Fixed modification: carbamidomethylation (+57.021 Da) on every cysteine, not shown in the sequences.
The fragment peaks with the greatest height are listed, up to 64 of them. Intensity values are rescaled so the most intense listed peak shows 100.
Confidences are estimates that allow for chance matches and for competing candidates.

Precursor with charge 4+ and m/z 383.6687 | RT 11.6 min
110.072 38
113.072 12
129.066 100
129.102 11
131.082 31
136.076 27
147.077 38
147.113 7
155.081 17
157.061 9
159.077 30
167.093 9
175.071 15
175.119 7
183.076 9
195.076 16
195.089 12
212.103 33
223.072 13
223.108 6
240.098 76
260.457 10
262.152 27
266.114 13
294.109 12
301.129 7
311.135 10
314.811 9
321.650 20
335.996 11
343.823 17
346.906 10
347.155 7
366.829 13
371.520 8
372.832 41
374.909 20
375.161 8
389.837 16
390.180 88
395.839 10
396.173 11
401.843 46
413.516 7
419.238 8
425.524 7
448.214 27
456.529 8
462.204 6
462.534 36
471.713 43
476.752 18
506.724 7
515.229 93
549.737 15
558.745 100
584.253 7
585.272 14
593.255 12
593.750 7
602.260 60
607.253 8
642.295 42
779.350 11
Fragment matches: 175.119 -> y1 +R, 262.152 -> y2 +S, 448.214 -> y4 +GE, 585.272 -> y5 +H, 642.295 -> y6 +G, 321.650 -> y6(2+), 779.350 -> y7 +H, 390.180 -> y7(2+), 260.457 -> y7(3+), 471.713 -> y8(2+) +Y, 314.811 -> y8(3+), 515.229 -> y9(2+) +S, 343.823 -> y9(3+), 558.745 -> y10(2+) +S, 372.832 -> y10(3+), 602.260 -> y11(2+) +S, 401.843 -> y11(3+), 425.524 -> y12(3+) +A, 549.737 -> y10-H2O(2+), 593.255 -> y11-H2O(2+), 593.750 -> y11-NH3(2+), 240.098 -> b2-H2O, 311.135 -> b3-H2O, 131.082 -> int. AS-CO, 147.077 -> int. SS-CO, 157.061 -> int. SS-H2O, 159.077 -> int. AS, 167.093 -> int. HG-CO, 175.071 -> int. SS, 195.089 -> int. HG, 301.129 -> int. YH, 110.072 -> imm(H), 136.076 -> imm(Y)
Top hit: EQASSSYHGHGESR
Confidence: 0.99
Share of listed intensity explained: 68%; Cleavages seen: 11 of 13; Protein's organism: Pristionchus pacificus; Neutral mass: 1530.646 Da

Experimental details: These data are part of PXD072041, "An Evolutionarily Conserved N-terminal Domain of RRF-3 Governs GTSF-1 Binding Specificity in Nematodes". The study covers Caenorhabditis briggsae and Pristionchus pacificus. Sample conditions: material: whole animals (gravid adults); genotype: wild type; treatment: IgG control (rabbit IgG); time: adult; extract: immunoprecipitation. Digestion of the proteins employed trypsin. Mass spectrometer: Q Exactive Plus. Fragmentation method: HCD.